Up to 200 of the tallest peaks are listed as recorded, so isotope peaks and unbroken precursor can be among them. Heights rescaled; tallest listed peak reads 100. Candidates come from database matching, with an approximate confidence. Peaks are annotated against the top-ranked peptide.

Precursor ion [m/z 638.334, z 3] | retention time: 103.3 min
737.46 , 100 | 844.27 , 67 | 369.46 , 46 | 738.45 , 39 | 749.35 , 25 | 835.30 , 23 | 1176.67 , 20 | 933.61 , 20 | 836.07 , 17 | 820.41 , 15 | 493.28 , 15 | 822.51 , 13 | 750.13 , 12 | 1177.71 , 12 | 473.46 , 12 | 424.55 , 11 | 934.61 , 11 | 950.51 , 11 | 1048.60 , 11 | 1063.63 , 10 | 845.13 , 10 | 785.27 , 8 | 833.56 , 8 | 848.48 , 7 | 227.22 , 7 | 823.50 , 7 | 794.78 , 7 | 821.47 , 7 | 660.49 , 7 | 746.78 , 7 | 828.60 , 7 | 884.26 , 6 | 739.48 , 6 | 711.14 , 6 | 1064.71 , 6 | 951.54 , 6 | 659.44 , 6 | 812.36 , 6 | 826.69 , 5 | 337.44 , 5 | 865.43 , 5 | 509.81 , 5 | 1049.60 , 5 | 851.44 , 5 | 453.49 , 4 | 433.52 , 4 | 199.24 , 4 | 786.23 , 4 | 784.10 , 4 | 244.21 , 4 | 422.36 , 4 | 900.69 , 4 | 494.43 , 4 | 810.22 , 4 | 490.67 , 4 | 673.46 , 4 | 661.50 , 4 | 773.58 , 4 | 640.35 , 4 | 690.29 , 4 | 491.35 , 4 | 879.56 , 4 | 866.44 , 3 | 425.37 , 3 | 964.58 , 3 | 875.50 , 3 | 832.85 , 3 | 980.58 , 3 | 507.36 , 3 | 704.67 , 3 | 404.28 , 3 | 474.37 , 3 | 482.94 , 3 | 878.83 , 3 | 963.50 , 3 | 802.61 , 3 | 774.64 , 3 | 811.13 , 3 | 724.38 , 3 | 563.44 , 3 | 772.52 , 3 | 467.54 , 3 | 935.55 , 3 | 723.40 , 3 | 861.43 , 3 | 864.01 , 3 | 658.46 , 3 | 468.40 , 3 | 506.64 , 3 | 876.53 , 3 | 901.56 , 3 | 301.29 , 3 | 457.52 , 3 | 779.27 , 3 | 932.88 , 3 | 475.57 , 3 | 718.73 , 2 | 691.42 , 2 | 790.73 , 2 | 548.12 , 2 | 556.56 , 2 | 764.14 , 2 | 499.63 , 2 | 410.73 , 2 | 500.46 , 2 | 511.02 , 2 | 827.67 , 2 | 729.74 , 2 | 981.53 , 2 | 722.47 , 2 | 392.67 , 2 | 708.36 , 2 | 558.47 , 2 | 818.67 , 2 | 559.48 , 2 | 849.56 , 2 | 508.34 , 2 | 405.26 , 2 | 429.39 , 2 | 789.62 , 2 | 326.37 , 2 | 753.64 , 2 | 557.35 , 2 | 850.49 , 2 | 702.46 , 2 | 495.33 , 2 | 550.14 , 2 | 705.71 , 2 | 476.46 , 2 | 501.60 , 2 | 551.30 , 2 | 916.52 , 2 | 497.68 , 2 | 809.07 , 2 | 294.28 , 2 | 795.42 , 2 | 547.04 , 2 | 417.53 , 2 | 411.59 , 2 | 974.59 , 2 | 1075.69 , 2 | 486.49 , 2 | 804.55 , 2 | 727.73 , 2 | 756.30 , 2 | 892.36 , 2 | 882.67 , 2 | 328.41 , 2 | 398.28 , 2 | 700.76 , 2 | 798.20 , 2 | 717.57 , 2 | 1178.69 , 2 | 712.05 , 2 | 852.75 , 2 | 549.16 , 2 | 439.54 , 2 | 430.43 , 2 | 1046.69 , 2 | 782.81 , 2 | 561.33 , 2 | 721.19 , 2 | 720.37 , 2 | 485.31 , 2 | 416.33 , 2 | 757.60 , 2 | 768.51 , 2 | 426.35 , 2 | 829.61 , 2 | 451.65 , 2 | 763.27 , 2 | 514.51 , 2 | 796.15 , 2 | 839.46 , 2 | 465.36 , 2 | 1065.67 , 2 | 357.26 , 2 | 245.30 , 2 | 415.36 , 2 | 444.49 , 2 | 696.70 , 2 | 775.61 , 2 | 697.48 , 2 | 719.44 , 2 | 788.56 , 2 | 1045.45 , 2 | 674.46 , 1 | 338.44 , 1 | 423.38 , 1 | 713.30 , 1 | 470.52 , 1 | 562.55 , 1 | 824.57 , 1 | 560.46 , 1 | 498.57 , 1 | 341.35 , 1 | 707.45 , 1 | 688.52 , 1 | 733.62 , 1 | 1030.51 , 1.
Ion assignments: y4 (493.28), y5 (640.35), y6 (737.46), y6^2 (369.46), y7 (865.43), y8 (980.58), y14^2 (844.27), b2 (227.22), b3 (326.37), b7 (820.41), b8 (933.61), b9 (1048.60), b10 (1176.67), b6-H2O (673.46), a2 (199.24), y4 isotope (494.43), b6-H2O isotope (674.46), y6 isotope (738.45), b7 isotope (821.47), b8 isotope (934.61), y8 isotope (981.53), b9 isotope (1049.60), b10 isotope (1177.71)
Shortlist: {"LIVIHDEIDQPFAQM(ox)K": "99%"}
Theoretical neutral mass: 1911.9764 Da
Explained intensity: 40%
Backbone bonds with an ion: 8 of 15
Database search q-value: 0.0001
Taxon: Bdellovibrio bacteriovorus
Precursor neutral mass: 1911.980 Da

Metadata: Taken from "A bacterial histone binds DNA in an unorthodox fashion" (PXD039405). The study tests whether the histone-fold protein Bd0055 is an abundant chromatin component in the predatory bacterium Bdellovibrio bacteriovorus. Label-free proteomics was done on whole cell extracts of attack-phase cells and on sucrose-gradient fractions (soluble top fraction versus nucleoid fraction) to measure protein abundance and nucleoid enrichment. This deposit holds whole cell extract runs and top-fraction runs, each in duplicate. Sample details: organism: Bdellovibrio bacteriovorus; material: cells; extract: sucrose gradient top fraction (soluble cytosolic proteins); method: LTQ Orbitrap Velos, CID, 120 min stepped gradient. Protease: trypsin. The fragments were produced by CID. MS2 resolution: low (0.5 m/z tolerance).